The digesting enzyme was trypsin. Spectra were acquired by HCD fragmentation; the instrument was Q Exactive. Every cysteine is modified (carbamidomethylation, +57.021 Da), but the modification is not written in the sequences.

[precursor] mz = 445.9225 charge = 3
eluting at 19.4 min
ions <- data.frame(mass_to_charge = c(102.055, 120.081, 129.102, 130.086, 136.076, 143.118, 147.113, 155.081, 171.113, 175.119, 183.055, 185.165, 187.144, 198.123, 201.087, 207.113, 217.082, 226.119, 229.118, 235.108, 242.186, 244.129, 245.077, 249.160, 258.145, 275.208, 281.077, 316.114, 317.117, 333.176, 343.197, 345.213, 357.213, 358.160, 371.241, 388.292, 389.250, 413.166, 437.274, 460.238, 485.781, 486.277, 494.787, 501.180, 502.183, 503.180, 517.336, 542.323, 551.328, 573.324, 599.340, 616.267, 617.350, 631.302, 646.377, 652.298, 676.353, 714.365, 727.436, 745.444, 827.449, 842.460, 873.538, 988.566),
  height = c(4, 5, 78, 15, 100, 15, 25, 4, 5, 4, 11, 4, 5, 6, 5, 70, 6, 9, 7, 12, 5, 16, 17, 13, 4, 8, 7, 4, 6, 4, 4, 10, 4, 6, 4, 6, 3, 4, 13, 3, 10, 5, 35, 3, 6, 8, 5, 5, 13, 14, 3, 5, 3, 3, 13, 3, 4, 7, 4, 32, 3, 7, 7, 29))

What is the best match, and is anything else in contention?
AYIN(deam)KVEELKK (99%)

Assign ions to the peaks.
* 102.055 = Imm-E
* 129.102 = y1-H2O
* 130.086 = y1-NH3
* 136.076 = Imm-Y
* 147.113 = y1
* 207.113 = a2
* 229.118 = internal IN(deam)
* 235.108 = b2
* 242.186 = internal LK
* 244.129 = internal N(deam)K
* 275.208 = y2
* 343.197 = internal N(deam)KV
* 357.213 = internal IN(deam)K
* 358.160 = internal VEE
* 388.292 = y3
* 437.274 = y7 2+
* 485.781 = y8-H2O 2+
* 486.277 = y8-NH3 2+
* 494.787 = y8 2+
* 517.336 = y4
* 542.323 = y9-H2O 2+
* 551.328 = y9 2+
* 646.377 = y5
* 727.436 = y6-H2O
* 745.444 = y6
* 873.538 = y7
* 988.566 = y8

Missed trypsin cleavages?
Cleavage did not occur after K5 and K10; the total is 2.

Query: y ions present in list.
y1, y2, y3, y4, y5, y6, y7, y8 and y9.

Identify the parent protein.
Acyl-CoA-binding protein (DBI, P07108), residues 73 to 83.